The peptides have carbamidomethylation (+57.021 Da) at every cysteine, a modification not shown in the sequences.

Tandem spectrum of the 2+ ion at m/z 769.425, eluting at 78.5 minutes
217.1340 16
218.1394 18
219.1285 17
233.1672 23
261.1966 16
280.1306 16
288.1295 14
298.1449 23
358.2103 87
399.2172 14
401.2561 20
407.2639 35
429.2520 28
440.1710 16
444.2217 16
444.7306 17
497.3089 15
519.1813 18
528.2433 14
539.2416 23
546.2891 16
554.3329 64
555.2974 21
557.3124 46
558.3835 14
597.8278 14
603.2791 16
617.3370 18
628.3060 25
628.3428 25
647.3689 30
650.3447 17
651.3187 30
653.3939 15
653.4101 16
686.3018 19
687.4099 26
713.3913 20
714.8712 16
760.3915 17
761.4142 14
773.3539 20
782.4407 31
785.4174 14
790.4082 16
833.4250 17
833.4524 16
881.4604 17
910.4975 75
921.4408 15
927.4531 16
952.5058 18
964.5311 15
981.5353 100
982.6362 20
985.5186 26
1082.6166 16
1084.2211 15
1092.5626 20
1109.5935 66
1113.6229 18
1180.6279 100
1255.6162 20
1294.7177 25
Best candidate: IMLAQAQEVFFLK (secure, 99%)
Theoretical neutral mass: 1536.8374 Da | Source protein: Programmed cell death 6-interacting protein (PDCD6IP, Q8WUM4) | Location: 190-202 | Organism: Homo sapiens | Cleavage: one end was not made by the enzyme | Residues whose order the peaks leave open: I1-M2, F11-K13
Labelled peaks:
1180.63  y10
981.54  y8
358.21  b3
910.50  y7
1109.59  y9
554.33  y4
557.31  b5
407.26  y3
782.44  y6
647.37  y11^2
429.25  b4
628.34  b6
555.30  y9^2
401.26  a4
1092.56  y9-17
546.29  y9-18^2
444.22  internal MLAQ
653.41  y5
217.13  a2

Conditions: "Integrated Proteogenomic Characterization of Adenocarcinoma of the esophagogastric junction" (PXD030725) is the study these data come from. Taxon: Homo sapiens. Sample conditions: material: esophagogastric junction tissue. The digestion used trypsin. Analysis was carried out on autoflex.